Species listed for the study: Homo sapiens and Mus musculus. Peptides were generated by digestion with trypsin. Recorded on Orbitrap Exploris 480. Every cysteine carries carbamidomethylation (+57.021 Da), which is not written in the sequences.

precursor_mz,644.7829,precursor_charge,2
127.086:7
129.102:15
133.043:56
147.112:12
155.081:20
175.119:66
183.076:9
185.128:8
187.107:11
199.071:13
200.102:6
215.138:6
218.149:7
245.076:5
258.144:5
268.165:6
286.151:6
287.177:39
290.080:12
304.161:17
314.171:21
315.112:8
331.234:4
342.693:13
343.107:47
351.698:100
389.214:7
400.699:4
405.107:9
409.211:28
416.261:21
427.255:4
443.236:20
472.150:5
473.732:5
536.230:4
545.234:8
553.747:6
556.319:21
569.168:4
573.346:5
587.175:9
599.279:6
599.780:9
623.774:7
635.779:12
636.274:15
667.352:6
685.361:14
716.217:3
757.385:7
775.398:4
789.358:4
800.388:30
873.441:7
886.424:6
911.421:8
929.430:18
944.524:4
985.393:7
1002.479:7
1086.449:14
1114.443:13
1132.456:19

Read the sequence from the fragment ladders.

For the precursor at m/z 644.7829 in charge state 2+, the neutral mass is 1287.551 Da.

Take water plus a proton (19.018) as the start and read the y series from the C-terminus:
y1 175.119: +156.101 = R
y2 304.161: +129.042 = E
y4 573.346: +269.185 = a gap, perhaps L/I + R
Intact peptide (MH+) less the final y ion: 715.21 = a gap that this step does not resolve

For the b series, read from the N-terminus and start from a proton (1.007):
b? 183.076: +182.069 = a gap that this step does not resolve
b? 343.107: +160.031 = C(+57.02)
b? 472.150: +129.043 = E
b? 587.175: +115.025 = D
b? 716.217: +129.042 = E
b? 985.393: +269.176 = a gap, perhaps L/I + R
b? 1114.443: +129.050 = E
Gap from the last b ion to MH+ - H2O: 156.10 = R

Partial sequence: <182.069>CEDE<269.176>ER.

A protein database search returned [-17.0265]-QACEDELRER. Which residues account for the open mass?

182.069: [-17.0265]-QA, 182.069 by calculation
269.176: LR, 269.185 by calculation
Calculated mass 1287.551 Da; observed 1287.551 Da.

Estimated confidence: 99%
Matched peaks: 351.698 y5++ | 175.119 y1 | 133.043 Imm-C(cam) | 343.107 b3 | 800.388 y6-NH3 | 409.211 y6++ | 556.319 y4-NH3 | 443.236 y3-NH3 | 155.081 a2 | 929.430 y7-NH3 | 304.161 y2 | 636.274 precursor-NH3++ | 685.361 y5-NH3 | 1086.449 a9 | 1114.443 b9 | 342.693 y5-H2O++ | 635.779 precursor-H2O++ | 290.080 internal CE | 405.107 internal CED | 587.175 b5 | 183.076 b2 | 545.234 y8-NH3++ | 315.112 a3 | 985.393 b8 | 286.151 y2-H2O | 553.747 y8++ | 473.732 y7++ | 245.076 internal ED | 472.150 b4 | 573.346 y4 | 569.168 b5-H2O | 400.699 y6-NH3++ | 716.217 b6